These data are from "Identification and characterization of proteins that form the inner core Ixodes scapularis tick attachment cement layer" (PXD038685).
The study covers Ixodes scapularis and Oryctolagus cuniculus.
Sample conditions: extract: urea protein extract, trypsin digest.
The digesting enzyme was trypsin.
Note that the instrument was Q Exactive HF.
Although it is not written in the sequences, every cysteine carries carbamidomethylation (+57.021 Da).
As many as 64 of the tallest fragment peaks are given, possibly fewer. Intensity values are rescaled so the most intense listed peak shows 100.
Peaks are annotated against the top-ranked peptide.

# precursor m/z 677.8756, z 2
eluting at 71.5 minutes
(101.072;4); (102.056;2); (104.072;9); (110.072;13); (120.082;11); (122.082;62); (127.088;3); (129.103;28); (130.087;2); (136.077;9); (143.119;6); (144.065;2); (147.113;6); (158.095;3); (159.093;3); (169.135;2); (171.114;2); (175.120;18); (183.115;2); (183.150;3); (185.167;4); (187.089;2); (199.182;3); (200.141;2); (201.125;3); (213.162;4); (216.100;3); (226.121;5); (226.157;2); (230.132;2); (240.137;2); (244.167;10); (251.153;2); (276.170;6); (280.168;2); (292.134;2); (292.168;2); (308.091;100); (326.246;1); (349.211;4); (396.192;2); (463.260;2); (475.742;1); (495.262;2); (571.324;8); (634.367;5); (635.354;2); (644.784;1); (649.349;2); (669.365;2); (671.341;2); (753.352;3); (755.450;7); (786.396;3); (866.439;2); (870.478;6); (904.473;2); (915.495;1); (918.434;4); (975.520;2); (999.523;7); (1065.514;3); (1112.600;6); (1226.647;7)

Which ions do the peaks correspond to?
y1+ (175.120); y5+ (571.324); y7+ (755.450); y8+ (870.478); y9+ (999.523); y10+ (1112.600); y11+ (1226.647); b6+ (671.341); y1-NH3+ (158.095); b2-NH3+ (226.121); p-NH3++ (669.365); Imm-E (102.056)

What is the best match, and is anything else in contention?
KNIEDALPIADR
Probability correct: 0.99

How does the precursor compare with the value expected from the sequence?
+8.4 ppm, based on a calculated m/z of 677.8699.

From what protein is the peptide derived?
Putative vitellogenin-2 (A0A4D5RIF2, Ixodes scapularis), residues 756 to 767 (shared; other genes: 1).

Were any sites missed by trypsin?
1 (after K1).

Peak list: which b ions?
b6.